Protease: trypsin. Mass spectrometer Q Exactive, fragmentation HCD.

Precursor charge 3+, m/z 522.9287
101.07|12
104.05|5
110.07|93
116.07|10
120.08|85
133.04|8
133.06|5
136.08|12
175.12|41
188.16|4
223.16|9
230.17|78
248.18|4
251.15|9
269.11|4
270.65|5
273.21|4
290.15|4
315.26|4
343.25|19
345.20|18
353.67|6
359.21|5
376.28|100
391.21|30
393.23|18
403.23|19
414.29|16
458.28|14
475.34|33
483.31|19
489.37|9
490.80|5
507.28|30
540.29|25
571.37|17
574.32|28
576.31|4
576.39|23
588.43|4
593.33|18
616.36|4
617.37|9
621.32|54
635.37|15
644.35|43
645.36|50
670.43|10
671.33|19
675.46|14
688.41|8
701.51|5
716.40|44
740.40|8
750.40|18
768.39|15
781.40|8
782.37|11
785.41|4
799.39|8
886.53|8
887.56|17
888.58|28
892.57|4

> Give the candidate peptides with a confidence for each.
[TMT6plex]-YNNFQMHLDR
Certainty: 0.99
Runners-up: none found

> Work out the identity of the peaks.
110.07 is immonium H; 120.08 is immonium F; 230.17 is intact tag; 621.32 is b3; 175.12 is y1; 507.28 is b2; 540.29 is y4; 403.23 is y3; 671.33 is y5; 393.23 is b1; 593.33 is a3; 768.39 is b4; 136.08 is immonium Y; 101.07 is immonium Q; 782.37 is y6-NH3; 799.39 is y6; 740.40 is a4; 270.65 is y4++; 104.05 is immonium M; 290.15 is y2
Another precursor seems to contribute: [TMT6plex]-IAC[Carbamidomethyl]AAVDC[Carbamidomethyl]VK[TMT6plex] [z=3] - 376.28 is y1; 414.29 is b2; 475.34 is y2; 574.32 is b3; 635.37 is y3; 645.36 is b4; 716.40 is b5; 750.40 is y4